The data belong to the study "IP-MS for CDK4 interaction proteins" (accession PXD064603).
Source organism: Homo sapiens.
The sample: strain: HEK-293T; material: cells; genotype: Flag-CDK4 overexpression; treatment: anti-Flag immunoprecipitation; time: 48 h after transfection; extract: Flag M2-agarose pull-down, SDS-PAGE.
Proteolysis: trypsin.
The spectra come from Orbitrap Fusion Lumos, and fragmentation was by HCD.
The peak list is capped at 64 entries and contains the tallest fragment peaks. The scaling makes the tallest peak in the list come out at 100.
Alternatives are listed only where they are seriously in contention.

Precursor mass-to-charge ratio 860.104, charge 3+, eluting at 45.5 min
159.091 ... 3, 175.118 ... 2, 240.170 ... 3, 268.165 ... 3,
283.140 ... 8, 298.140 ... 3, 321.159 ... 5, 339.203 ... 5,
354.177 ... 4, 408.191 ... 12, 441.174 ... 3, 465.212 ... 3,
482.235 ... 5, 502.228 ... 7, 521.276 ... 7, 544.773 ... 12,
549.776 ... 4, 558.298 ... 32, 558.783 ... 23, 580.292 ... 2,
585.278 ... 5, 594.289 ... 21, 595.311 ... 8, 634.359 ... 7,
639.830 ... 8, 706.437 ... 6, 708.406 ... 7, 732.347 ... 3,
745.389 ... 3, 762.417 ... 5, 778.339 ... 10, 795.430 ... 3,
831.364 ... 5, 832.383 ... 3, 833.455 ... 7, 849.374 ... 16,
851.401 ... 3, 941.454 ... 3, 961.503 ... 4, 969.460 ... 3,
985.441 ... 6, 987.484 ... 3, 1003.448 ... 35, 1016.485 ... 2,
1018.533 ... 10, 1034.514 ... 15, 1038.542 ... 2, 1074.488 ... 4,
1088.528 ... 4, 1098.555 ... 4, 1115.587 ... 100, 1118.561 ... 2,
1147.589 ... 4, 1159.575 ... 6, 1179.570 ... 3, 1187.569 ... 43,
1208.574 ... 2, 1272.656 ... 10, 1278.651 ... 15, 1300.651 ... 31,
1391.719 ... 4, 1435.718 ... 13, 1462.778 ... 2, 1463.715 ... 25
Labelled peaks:
m/z 321.159: y2
m/z 408.191: y3
m/z 521.276: y4
m/z 634.359: y5
m/z 762.417: y6
m/z 833.455: y7
m/z 1018.533: y9
m/z 1115.587: y10
m/z 558.298: y10++
m/z 1278.651: y11
m/z 639.830: y11++
m/z 1462.778: y13
m/z 778.339: b6
m/z 849.374: b7
m/z 1003.448: b9
m/z 502.228: b9++
m/z 1187.569: b11
m/z 594.289: b11++
m/z 1300.651: b12
m/z 1463.715: b13
m/z 745.389: y6-NH3
m/z 1098.555: y10-NH3
m/z 482.235: b4-H2O
m/z 831.364: b7-H2O
m/z 985.441: b9-H2O
m/z 585.278: b11-H2O++
m/z 1159.575: a11
m/z 1272.656: a12
m/z 1435.718: a13
m/z 268.165: PGI internal
m/z 283.140: PGQ internal
m/z 339.203: APGI internal
m/z 354.177: PGQA internal
Proposed sequence: EVDRYDAPGIALYPGQAQLLSC[Propionamide]K - 75%
Neutral mass: 2577.290 Da